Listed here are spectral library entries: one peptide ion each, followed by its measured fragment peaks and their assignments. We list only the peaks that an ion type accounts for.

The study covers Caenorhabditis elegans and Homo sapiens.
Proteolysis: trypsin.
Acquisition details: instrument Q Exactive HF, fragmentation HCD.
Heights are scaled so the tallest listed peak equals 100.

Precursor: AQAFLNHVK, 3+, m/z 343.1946
72.081 5 imm(V)
84.045 5 imm(Q-17)
84.081 8 imm(K-17)
86.097 25 imm(L/I)
87.056 2 imm(N)
101.072 2 imm(Q)
110.072 17 imm(H)
120.081 100 imm(F)
129.102 7 y1-18
130.086 10 y1-17
147.113 14 y1
172.108 5 a2
182.093 2 b2-18
183.077 23 b2-17
191.118 40 internal AF-28
200.103 16 b2
209.140 7 internal HV-28
219.113 8 internal AF
224.114 3 internal NH-28
233.165 11 internal FL-28
237.135 10 internal HV
246.181 8 y2
252.109 17 internal NH
261.159 1 internal FL
271.142 2 b3
297.171 1 y5-17(2+)
305.687 5 y5(2+)
351.177 9 internal NHV
365.193 21 internal LNH
370.708 2 y6-17(2+)
379.221 7 y6(2+)
383.240 11 y3
464.263 6 internal LNHV
470.257 2 y8-17(2+)
480.260 6 y4-17
497.283 15 y4
512.260 2 internal FLNH
610.368 20 y5
757.437 3 y6
P(correct): 99%

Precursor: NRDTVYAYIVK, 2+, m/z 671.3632
129.103 41 y1-18
130.087 33 y1-17
136.076 100 imm(Y)
147.113 61 y1
183.113 3 internal TV-18
201.123 7 internal TV
207.113 5 internal YA-28
228.171 7 y2-18
235.107 6 internal YA
246.181 46 y2
249.160 3 internal YI-28
254.124 4 b2-17
271.151 4 b2
277.155 3 internal YI
359.265 8 y3
375.181 8 b6(2+)
401.696 3 b7-18(2+)
410.702 15 b7(2+)
492.232 5 b8(2+)
522.329 3 y4
586.294 9 b5
662.847 3 precursor-17(2+)
749.358 14 b6
792.401 7 a7
820.397 59 b7
955.463 20 a8
983.460 76 b8
1068.548 32 a9
1096.544 32 b9
1167.620 14 a10
1195.616 10 b10
P(correct): 99%

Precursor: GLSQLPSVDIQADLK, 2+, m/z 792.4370
129.102 15 y1-18
130.087 9 y1-17
143.118 29 a2
147.113 15 y1
171.113 42 b2
173.129 45 internal LS-28
185.093 7 internal PS
198.088 8 internal SQ-18
200.103 6 internal QA
201.124 27 internal LS
216.098 54 internal SQ
240.135 10 b3-18
242.151 9 internal QL
258.144 11 b3
260.197 13 y2
284.161 9 internal PSV
311.171 6 internal LSQ-18
329.183 8 internal LSQ
368.193 26 b4-18
386.204 16 b4
399.187 20 internal PSVD
428.211 7 internal DIQA
446.262 10 y4
471.293 10 a5
481.280 6 b5-18
482.262 9 b5-17
499.291 9 b5
512.273 9 internal PSVDI
574.319 12 y5
640.334 7 internal PSVDIQ
687.406 11 y6
802.430 11 y7
988.531 9 y9
1085.586 100 y10
1198.667 12 y11
P(correct): 99%

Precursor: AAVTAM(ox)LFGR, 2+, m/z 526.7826
74.061 11 imm(T)
86.097 100 imm(L/I)
115.087 12 a2
120.081 25 imm(F)
143.081 13 b2
175.119 18 y1
232.140 5 y2
242.150 5 b3
379.208 5 y3
396.228 5 b5-18
492.293 5 y4
646.370 7 y6-64
710.368 7 y6
747.413 16 y7-64
811.414 8 y7
P(correct): 99%

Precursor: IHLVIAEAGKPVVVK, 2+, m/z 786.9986
110.072 41 imm(H)
129.066 6 internal AG
129.103 51 y1-18
130.087 14 y1-17
147.113 27 y1
169.134 13 internal PV-28
173.092 8 internal AE-28
185.129 6 internal IA
186.124 9 internal GK
197.128 20 internal PV
201.087 7 internal AE
213.160 8 internal LV
223.156 17 a2
246.181 10 y2
251.150 100 b2
272.124 8 internal AEA
296.197 10 internal PVV
350.219 8 internal HLV
364.235 82 b3
463.302 30 b4
541.371 26 y5
726.487 7 y7
730.452 6 y14(2+)
797.527 7 y8
926.569 6 y9
997.600 15 y10
1110.685 16 y11
1209.755 14 y12
P(correct): 99%